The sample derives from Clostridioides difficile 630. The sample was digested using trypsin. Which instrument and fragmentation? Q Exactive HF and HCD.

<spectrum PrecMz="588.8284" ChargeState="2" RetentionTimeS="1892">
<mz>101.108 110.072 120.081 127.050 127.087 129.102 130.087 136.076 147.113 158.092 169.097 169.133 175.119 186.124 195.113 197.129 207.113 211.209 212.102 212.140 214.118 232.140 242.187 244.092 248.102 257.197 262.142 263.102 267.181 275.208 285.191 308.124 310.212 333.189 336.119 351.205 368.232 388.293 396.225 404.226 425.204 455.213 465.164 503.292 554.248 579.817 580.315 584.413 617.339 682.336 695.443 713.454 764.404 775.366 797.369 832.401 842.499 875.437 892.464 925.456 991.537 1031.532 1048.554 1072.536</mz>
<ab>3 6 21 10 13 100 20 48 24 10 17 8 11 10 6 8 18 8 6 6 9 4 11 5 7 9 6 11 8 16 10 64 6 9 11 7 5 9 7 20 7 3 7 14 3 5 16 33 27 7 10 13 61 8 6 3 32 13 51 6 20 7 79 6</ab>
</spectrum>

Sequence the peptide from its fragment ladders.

The precursor ion (m/z 588.8284, charge 2+) has a neutral mass of 1175.642 Da.

From a start of water plus a proton (19.018), the y ions read from the C-terminal end:
y1 175.119: +156.101 = R
y2 232.140: +57.021 = G
y3 333.189: +101.049 = T
y4 404.226: +71.037 = A
y5 503.292: +99.066 = V
y6 617.339: +114.047 = N
y7 764.404: +147.065 = F
y8 892.464: +128.060 = Q
y9 991.537: +99.073 = V
y10 1048.554: +57.017 = G
MH+ - last y ion: 128.10 = K

b-ion ladder, read starting at the N-terminus, from a single proton (1.007):
b2 186.124: +185.117 = maybe G + K; order not shown
b3 285.191: +99.067 = V

matched_peptide = KGVQFNVATGR; calculated_mass = 1175.641 Da.

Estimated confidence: 0.99
Fragment matches: 101.108 a(1), 120.081 imm(F), 158.092 y(1)-17, 169.097 b(2)-17, 175.119 y(1), 186.124 b(2), 214.118 int. NV, 232.140 y(2), 257.197 a(3), 267.181 b(3)-18, 285.191 b(3), 333.189 y(3), 396.225 b(4)-17, 404.226 y(4), 503.292 y(5), 579.817 precursor-18(2+), 580.315 precursor-17(2+), 617.339 y(6), 764.404 y(7), 875.437 y(8)-17, 892.464 y(8), 991.537 y(9), 1031.532 y(10)-17, 1048.554 y(10)